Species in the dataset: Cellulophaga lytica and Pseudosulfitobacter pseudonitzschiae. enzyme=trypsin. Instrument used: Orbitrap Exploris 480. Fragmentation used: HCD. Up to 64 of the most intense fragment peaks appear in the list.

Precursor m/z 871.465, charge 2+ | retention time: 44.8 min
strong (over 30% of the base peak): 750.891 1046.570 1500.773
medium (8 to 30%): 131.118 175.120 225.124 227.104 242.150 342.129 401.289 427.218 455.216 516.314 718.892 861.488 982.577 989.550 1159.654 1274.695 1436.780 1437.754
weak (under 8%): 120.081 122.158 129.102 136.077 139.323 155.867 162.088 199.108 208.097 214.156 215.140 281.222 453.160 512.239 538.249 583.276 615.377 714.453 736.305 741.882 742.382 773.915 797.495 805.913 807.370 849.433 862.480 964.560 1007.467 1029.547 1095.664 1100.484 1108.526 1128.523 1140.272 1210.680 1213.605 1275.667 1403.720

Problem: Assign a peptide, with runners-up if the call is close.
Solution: IQPEDIGQM(+15.99)VVDLIR
Probability correct: 0.99

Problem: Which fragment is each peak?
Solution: y1 (175.120), y3 (401.289), y4 (516.314), y5 (615.377), y6 (714.453), y7 (861.488), y8 (989.550), y9 (1046.570), y10 (1159.654), y11 (1274.695), y12 (1403.720), y13 (1500.773), y13 2+ (750.891), b2 (242.150), b5 (583.276), y7-CH4SO (797.495), y9-CH4SO (982.577), y9-NH3 (1029.547), y11-CH4SO (1210.680), y13-CH4SO (1436.780), y13-CH4SO 2+ (718.892), y13-H2O 2+ (741.882), y13-NH3 2+ (742.382), y14-H2O 2+ (805.913), b2-NH3 (225.124), a2 (214.156), int PE-CO (199.108), int PE (227.104), int PED (342.129), int PEDI (455.216), int PEDIG (512.239)